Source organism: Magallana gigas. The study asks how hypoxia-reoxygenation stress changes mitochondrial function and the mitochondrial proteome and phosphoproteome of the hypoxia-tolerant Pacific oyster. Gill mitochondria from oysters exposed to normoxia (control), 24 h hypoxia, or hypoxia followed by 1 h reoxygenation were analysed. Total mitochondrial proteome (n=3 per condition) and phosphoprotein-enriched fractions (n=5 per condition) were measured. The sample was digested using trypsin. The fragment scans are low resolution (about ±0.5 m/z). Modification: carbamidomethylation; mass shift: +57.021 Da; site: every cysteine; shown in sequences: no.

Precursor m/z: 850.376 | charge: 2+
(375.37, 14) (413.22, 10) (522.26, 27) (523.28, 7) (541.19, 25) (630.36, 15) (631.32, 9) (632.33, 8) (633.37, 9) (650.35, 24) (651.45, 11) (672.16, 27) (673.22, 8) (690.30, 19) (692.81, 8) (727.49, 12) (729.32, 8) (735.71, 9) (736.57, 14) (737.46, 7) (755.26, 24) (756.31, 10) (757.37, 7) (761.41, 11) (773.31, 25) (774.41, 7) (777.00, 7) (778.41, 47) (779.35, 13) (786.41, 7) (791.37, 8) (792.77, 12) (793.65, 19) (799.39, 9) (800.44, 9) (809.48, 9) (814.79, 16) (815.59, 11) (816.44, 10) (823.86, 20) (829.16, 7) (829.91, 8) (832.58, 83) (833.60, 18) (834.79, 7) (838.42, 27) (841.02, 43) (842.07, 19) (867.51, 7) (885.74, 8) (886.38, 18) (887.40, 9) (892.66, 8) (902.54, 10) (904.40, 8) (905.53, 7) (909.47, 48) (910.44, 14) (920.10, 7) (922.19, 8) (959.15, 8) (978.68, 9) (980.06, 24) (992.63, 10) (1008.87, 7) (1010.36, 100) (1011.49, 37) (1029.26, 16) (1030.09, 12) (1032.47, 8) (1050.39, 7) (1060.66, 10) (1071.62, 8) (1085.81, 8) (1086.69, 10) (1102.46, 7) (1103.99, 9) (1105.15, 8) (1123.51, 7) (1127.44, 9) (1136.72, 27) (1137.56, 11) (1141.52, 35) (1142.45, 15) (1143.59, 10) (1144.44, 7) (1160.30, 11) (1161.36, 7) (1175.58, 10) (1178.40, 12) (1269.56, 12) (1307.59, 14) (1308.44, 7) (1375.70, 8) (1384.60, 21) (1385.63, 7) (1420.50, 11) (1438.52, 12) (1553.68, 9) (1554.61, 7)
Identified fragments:
522.26 → y4
650.35 → y5
778.41 → y6
909.47 → y7
1010.36 → y8
1141.52 → y9
1269.56 → y10
1384.60 → y11
692.81 → y11^2+
690.30 → b5
791.37 → b6
922.19 → b7
1050.39 → b8
1178.40 → b9
1438.52 → b11
1553.68 → b12
761.41 → y6-17
1123.51 → y9-18
777.00 → y12-18^2+
413.22 → b3-18
541.19 → b4-18
672.16 → b5-18
773.31 → b6-18
904.40 → b7-18
1032.47 → b8-18
1307.59 → b10-18
1420.50 → b11-18
841.02 → precursor-18^2+
523.28 → y4 isotope
651.45 → y5 isotope
779.35 → y6 isotope
910.44 → y7 isotope
1011.49 → y8 isotope
1142.45 → y9 isotope
1385.63 → y11 isotope
1554.61 → b12 isotope
Shortlist:
1. EWDQMTMQQFLDK	0.99
Modifications: none; Formula: C74H110N18O24S2; Theoretical neutral mass: 1698.7382 Da; Bonds covered: 10 of 12; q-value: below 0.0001; Measured neutral mass: 1698.737 Da; Stretches of unproven order: E1-W2, F10-L11